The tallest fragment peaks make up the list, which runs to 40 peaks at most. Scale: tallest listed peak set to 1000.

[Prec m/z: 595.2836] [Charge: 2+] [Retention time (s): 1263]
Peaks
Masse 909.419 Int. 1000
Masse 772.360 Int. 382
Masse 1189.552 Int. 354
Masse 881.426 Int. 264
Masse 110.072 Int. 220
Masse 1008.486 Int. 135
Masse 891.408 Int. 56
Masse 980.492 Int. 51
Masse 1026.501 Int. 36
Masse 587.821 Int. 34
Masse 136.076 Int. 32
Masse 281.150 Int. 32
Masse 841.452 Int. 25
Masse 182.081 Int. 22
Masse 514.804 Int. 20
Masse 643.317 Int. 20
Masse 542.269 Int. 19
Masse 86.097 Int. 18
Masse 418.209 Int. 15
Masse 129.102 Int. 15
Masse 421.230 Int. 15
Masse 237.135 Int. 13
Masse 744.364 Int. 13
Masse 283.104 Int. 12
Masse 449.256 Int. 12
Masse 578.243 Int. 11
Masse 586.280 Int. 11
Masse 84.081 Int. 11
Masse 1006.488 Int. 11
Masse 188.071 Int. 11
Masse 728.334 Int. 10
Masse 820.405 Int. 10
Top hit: RQQETEHVY (0.99)
Chemical formula: C50H76N16O18
Calculated monoisotopic mass: 1188.5523 Da
Error: +0.2 ppm
Share of listed intensity explained: 79%
Backbone bonds with an ion: 5 of 8
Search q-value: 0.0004
Protein: Myomegalin (PDE4DIP, Q5VU43)
Species: Homo sapiens
Neutral mass: 1188.553 Da
Peak labels: 110.072 [Imm-H], 136.076 [Imm-Y], 182.081 [y(1)], 237.135 [internal HV], 281.150 [y(2)], 418.209 [y(3)], 542.269 [b(4)], 586.280 [parent-H2O^2], 643.317 [b(5)], 744.364 [a(6)], 772.360 [b(6)], 881.426 [a(7)], 891.408 [b(7)-H2O], 909.419 [b(7)], 980.492 [a(8)], 1008.486 [b(8)]

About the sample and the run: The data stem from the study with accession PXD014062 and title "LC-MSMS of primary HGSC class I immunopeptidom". The biological source of the sample is Homo sapiens. Recorded for this sample: material: ovarian tumor tissue; clinical group: high-grade serous ovarian carcinoma; extract: MHC class I immunoprecipitated peptides (W6/32). Digestion enzyme: none used. The instrument in this experiment was Q Exactive HF.